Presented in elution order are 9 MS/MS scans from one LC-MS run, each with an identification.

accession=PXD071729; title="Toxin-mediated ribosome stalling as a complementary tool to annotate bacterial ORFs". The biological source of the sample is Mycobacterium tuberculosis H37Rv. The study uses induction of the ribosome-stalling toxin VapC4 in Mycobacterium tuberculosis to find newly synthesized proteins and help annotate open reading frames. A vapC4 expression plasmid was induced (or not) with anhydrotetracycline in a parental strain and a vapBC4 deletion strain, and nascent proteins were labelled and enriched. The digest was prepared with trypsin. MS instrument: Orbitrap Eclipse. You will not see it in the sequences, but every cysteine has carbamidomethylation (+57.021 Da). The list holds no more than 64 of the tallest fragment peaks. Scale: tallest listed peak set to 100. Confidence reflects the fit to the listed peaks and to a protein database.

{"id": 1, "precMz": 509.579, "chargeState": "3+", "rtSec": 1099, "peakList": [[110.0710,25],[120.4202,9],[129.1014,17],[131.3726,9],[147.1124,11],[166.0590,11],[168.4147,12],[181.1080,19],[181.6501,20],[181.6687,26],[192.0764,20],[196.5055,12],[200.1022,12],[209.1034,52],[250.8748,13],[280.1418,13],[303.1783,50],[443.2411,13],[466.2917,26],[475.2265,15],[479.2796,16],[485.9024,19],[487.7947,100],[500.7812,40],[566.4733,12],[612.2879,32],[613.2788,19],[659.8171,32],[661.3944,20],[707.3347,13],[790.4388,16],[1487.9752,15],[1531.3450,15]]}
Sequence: AHAQADLAHHGDQR, good, 90%
Calculated monoisotopic mass: 1525.7134 Da | Cleavages seen: 6 of 13 | Source protein: Cobalamin biosynthesis protein CobN (cobN, O53498) | Observed mass: 1525.715 Da | Order not shown by the fragments: Q4-H9, G11-D12, Q13-R14
Fragment annotation:
110.07  H immonium
181.11  a2+
209.10  b2+
280.14  b3+
303.18  y2+
475.23  y4+
485.90  y13+++
612.29  y5+
659.82  y12++

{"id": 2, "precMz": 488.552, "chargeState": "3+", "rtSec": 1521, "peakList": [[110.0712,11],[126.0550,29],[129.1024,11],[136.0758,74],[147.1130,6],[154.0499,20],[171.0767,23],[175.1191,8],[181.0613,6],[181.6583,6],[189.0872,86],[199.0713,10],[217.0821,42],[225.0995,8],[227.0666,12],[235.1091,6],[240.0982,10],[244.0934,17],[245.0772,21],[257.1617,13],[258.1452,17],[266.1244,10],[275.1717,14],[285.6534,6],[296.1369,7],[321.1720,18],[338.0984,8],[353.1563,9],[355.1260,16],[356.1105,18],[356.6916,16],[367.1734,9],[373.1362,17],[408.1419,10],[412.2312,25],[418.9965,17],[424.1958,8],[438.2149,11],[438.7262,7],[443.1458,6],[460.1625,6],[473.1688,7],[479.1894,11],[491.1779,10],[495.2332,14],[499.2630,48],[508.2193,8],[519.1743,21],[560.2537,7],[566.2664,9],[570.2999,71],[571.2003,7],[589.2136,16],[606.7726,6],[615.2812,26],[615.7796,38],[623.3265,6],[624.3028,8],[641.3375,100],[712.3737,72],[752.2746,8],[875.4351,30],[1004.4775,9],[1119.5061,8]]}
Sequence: SEQDEYAAASHQK, firm, 99%
Calculated monoisotopic mass: 1462.6325 Da | Cleavages seen: 11 of 12 | Source protein: Probable acetyl-CoA acetyltransferase (fadA4, P9WG69) | Observed mass: 1462.634 Da | Order not shown by the fragments: S1-E2
Fragment annotation:
110.07  H immonium
129.10  y1-H2O+
136.08  Y immonium
147.11  y1+
189.09  a2+
199.07  b2-H2O+
217.08  b2+
225.10  int SH
227.07  int DE-H2O
235.11  int YA
244.09  int QD
245.08  int DE
257.16  y2-H2O+
258.15  y2-NH3+
266.12  int HQ
275.17  y2+
285.65  y5++
296.14  int ASH
321.17  y6++
353.16  int SHQ
355.13  int EQD-H2O
356.69  y7++
367.17  int AASH
373.14  int EQD
408.14  int DEY
412.23  y3+
424.20  int ASHQ
443.15  b4-NH3+
499.26  y4+
560.25  y10++
570.30  y5+
571.20  b5-H2O+
589.21  b5+
615.28  y11-H2O++
615.78  y11-NH3++
623.33  y6-H2O+
641.34  y6+
712.37  y7+
752.27  b6+
875.44  y8+
1004.48  y9+
1119.51  y10+

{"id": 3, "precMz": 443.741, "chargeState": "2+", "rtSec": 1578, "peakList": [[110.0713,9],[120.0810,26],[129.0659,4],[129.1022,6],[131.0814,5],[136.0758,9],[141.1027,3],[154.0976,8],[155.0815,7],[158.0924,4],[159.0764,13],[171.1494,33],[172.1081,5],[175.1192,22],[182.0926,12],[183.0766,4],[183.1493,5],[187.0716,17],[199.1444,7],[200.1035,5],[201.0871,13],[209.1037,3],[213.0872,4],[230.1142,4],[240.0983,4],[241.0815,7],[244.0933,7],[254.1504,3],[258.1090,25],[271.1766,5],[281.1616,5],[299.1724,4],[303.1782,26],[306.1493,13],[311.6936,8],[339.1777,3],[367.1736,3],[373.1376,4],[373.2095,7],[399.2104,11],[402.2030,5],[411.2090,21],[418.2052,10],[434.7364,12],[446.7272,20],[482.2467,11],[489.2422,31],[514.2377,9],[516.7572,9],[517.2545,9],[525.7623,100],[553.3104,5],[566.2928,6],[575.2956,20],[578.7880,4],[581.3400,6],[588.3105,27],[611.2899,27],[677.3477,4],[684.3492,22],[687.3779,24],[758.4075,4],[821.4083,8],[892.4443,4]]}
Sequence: QAVVADAGR, firm, 99%
Calculated monoisotopic mass: 885.4668 Da | Cleavages seen: 6 of 8 | Source protein: Possible integral membrane protein (Rv1779c, O53930) | Observed mass: 885.467 Da | Order not shown by the fragments: Q1-A2, A7-G8
Fragment annotation:
158.09  y1-NH3+
172.11  a2+
175.12  y1+
182.09  b2-H2O+
183.08  b2-NH3+
200.10  b2+
244.09  int DAG
258.11  int ADA
271.18  a3+
281.16  b3-H2O+
299.17  b3+
303.18  y3+
418.21  y4+
434.74  precursor-H2O++
489.24  y5+
566.29  b6-H2O+
588.31  y6+
687.38  y7+

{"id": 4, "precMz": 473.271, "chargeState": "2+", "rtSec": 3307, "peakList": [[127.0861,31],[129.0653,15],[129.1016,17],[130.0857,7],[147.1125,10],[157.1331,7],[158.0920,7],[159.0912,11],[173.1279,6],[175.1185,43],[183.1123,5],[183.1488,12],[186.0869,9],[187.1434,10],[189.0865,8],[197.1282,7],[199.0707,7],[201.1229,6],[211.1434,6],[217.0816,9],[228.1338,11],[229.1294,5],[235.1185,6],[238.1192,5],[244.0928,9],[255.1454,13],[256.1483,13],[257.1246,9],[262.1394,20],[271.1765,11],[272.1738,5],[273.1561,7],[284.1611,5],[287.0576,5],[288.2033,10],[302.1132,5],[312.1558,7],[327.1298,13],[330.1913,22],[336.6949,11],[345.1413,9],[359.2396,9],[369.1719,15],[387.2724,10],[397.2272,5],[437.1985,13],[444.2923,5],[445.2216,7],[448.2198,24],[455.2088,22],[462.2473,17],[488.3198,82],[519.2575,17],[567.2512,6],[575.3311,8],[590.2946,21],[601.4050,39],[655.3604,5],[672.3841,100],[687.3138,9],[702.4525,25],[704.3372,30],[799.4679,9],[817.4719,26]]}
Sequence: GADTITVIR, firm, 99%
Calculated monoisotopic mass: 944.5291 Da | Cleavages seen: 7 of 8 | Source protein: Probable fatty acyl-CoA transferase Rv3272 (Rv3272, P96877) | Observed mass: 944.527 Da | Order not shown by the fragments: G1-A2
Fragment annotation:
129.07  b2+
158.09  y1-NH3+
175.12  y1+
244.09  b3+
271.18  y2-NH3+
288.20  y2+
327.13  b4-H2O+
345.14  b4+
387.27  y3+
488.32  y4+
601.41  y5+
702.45  y6+
799.47  y7-H2O+
817.47  y7+
Likely also present: GALNAAWDK, charge 2, m/z 473.24; its peaks: y1+ 147.11, y2+ 262.14, y3+ 448.22, y4+ 519.26, y5+ 590.29, y6+ 704.34

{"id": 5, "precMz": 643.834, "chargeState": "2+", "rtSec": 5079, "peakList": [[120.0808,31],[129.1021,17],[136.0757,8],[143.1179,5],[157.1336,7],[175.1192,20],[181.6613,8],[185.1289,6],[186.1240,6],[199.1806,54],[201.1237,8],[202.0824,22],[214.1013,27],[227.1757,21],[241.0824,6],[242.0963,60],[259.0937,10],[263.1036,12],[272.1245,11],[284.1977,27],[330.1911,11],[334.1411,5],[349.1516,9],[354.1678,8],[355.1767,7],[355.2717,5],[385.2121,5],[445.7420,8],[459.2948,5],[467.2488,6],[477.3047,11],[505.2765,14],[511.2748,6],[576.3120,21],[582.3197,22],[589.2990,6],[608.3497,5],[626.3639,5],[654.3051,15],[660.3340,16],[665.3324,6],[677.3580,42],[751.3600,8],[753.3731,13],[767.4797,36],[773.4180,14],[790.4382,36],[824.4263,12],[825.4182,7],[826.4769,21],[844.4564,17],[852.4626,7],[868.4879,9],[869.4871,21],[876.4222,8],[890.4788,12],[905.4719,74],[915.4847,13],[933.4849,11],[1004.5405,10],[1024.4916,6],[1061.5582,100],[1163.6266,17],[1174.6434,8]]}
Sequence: EELAALADEVAR, good, 90%
Calculated monoisotopic mass: 1285.6514 Da | Cleavages seen: 7 of 11 | Source protein: Conserved protein similar to jag protein (Rv3920c, O53598) | Observed mass: 1285.653 Da | Order not shown by the fragments: D8-A11
Fragment annotation:
175.12  y1+
241.08  b2-H2O+
259.09  b2+
354.17  b3-H2O+
589.30  y5+
660.33  y6+
773.42  y7+
844.46  y8+
915.48  y9+
Likely also present: ILGVDLTASAATR, charge 2, m/z 644.37; its peaks: b2+ 227.18, b3+ 284.20, y5+ 505.28, y6+ 576.31, y7+ 677.36, y9+ 905.47, y10+ 1004.54, y11+ 1061.56, y12+ 1174.64

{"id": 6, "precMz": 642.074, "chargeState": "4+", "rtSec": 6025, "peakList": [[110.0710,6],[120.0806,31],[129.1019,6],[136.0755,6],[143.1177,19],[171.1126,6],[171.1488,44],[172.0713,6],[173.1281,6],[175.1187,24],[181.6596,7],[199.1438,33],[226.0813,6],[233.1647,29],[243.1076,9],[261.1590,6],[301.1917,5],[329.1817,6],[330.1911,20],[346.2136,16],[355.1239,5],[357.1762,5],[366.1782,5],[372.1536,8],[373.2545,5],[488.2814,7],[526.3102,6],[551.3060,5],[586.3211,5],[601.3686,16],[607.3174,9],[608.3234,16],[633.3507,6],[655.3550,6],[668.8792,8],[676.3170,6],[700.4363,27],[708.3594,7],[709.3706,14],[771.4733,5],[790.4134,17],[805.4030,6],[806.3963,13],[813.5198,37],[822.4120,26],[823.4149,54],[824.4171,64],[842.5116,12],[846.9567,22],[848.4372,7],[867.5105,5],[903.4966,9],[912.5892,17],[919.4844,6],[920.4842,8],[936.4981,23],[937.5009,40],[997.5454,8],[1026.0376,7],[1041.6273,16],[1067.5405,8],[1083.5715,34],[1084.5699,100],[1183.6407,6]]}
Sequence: GLEGCNEILNETRPDVLETIHR, good, 90%
Calculated monoisotopic mass: 2564.2653 Da | Cleavages seen: 10 of 21 | Source protein: Methionine synthase (metH, O33259) | Observed mass: 2564.267 Da | Order not shown by the fragments: G1-L2, E3-G4, C5-E7, N10-E11, T12-D15, V16-L17, T19-H21
Fragment annotation:
110.07  H immonium
143.12  a2+
171.11  b2+
175.12  y1+
329.18  a4+
357.18  b4+
526.31  y4+
655.36  y5+
668.88  y11++
790.41  y13++
846.96  y14++
867.51  y7+
903.50  y15++
Likely also present: NGAEVLVLDVVR, charge 2, m/z 642.37; its peaks: b2+ 172.07, b3+ 243.11, b4+ 372.15, y3+ 373.25, y4+ 488.28, y5+ 601.37, y6+ 700.44, y7+ 813.52, y8+ 912.59, y9+ 1041.63

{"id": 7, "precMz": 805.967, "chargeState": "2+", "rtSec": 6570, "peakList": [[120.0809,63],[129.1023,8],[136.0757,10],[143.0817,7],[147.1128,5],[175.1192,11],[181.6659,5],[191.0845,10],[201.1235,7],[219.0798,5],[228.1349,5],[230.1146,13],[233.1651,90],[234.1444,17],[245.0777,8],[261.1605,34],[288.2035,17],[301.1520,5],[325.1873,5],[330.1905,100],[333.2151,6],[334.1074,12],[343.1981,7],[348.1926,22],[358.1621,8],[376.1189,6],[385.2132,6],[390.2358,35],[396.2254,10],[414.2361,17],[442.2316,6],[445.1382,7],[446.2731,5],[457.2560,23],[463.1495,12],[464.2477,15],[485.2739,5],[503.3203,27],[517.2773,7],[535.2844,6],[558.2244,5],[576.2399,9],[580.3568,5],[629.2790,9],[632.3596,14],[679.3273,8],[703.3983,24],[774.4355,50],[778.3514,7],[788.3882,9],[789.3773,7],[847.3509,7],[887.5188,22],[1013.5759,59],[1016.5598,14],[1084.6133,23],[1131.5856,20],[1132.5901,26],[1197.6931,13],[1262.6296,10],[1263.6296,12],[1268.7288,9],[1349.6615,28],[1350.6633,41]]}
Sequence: SAAIAIAPGPFVIDIR, good, 90%
Calculated monoisotopic mass: 1609.9192 Da | Cleavages seen: 7 of 15 | Source protein: Anti-sigma factor antagonist (Rv1904, O07728) | Observed mass: 1609.919 Da | Order not shown by the fragments: S1-A3, P8-D14
Fragment annotation:
120.08  F immonium
175.12  y1+
230.11  b3+
288.20  y2+
325.19  b4-H2O+
343.20  b4+
385.21  y3-H2O+
396.23  b5-H2O+
414.24  b5+
580.36  b7-H2O+
1013.58  y9+
1084.61  y10+
1197.69  y11+
1268.73  y12+

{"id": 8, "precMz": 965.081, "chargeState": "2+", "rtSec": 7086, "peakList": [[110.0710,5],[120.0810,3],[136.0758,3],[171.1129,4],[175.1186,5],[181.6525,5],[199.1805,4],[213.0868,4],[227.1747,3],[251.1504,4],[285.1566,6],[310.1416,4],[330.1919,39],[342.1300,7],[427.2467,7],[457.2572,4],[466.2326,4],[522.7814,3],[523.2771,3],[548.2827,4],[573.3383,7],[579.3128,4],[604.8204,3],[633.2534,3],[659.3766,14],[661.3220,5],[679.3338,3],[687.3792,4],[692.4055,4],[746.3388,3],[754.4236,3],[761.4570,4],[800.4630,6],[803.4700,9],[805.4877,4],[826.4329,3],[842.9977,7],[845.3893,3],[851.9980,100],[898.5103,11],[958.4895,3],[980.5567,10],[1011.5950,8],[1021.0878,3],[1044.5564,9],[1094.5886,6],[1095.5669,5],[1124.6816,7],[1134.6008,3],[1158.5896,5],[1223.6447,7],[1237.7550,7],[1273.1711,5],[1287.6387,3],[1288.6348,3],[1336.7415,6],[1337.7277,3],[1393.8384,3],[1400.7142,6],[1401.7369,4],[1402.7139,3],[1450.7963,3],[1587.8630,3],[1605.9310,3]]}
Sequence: ILPPDGVLLLHTITGLTR, firm, 99%
Calculated monoisotopic mass: 1928.1459 Da | Cleavages seen: 9 of 17 | Source protein: Cyclopropane mycolic acid synthase MmaA2 (mmaA2, Q79FX6) | Observed mass: 1928.147 Da | Order not shown by the fragments: P4-D5, G6-V7, T12-T17
Fragment annotation:
110.07  H immonium
175.12  y1+
199.18  a2+
213.09  int PD
227.17  b2+
251.15  int LH
310.14  int PPD
466.23  int PPDGV
579.31  int PPDGVL
692.41  b7+
761.46  y7+
803.47  y15++
805.49  b8+
843.00  y16-H2O++
852.00  y16++
898.51  y8+
1011.60  y9+
1124.68  y10+
1237.76  y11+
1393.84  y13+
1605.93  y15+
Likely also present: LGNPDEYGALVLHIIENPM(ox)LNGEVIR, charge 3, m/z 964.84; its peaks: b2+ 171.11, b3+ 285.16, y5+ 573.34, y6+ 687.38, y7+ 800.46, y9+ 1044.56, y10+ 1158.59, y11+ 1287.64, y12+ 1400.71

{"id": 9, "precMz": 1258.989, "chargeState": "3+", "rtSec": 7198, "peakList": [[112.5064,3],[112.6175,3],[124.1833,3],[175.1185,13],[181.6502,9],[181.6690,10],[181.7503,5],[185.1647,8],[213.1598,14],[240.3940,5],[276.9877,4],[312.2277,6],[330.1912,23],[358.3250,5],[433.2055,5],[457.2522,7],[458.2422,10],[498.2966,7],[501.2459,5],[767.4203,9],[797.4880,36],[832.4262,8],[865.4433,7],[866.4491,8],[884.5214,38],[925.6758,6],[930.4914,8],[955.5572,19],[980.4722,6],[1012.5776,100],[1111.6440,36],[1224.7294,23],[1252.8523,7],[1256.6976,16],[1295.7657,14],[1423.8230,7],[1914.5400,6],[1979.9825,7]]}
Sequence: LVVADPTAYGYLVDLTSAGNDDTGAALVGASPELLVAR, good, 90%
Calculated monoisotopic mass: 3773.9364 Da | Cleavages seen: 13 of 37 | Source protein: Putative isochorismate synthase MenF (menF, P9WFW9) | Observed mass: 3773.945 Da | Order not shown by the fragments: L1-V2, A4-D5, P6-Y9, G10-T23, G24-A25, P32-A37
Fragment annotation:
175.12  y1+
185.16  a2+
213.16  b2+
312.23  b3+
433.21  int PTAY
498.30  b5+
797.49  y7+
884.52  y8+
930.49  b9+
955.56  y9+
1012.58  y10+
1111.64  y11+
1224.73  y12+
1295.77  y13+
1423.82  y15+